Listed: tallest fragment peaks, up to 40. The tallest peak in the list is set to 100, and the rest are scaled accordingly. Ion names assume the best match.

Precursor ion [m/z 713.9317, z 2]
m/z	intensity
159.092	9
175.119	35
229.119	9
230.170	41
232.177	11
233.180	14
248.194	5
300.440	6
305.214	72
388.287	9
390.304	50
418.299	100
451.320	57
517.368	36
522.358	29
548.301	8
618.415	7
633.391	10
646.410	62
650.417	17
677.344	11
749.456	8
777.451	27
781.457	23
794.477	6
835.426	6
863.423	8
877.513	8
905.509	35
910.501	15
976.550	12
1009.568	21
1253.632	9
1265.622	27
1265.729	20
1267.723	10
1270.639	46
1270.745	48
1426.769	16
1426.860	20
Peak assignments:
229.119 internal-VE
305.214 intact tag
390.304 a1
418.299 b1
451.320 y1
517.368 b2
522.358 y2
618.415 a3
633.391 y3-NH3
646.410 b3
650.417 y3
749.456 a4
777.451 b4
781.457 y4
877.513 a5
905.509 b5
910.501 y5
976.550 b6
1009.568 y6
1426.860 precursor
Likeliest peptide: (+304.21)-IVEMQAK(+304.21)
Confidence: 99%
Close rivals: nothing close
Molecular formula: C51[13C]14H113N11[15N]4O17S
Mass error: -1.6 ppm
Share of listed intensity explained: 64%
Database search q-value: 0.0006
Protein: Titin (TTN, Q8WZ42)
Location: 24093-24099
Organism: Homo sapiens
Termini: one end was not made by the enzyme

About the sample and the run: The sample comes from Homo sapiens. Digestion enzyme: trypsin. Note that the instrument was Q Exactive HF-X. The software merged each recognised isotope cluster into one peak at charge 1.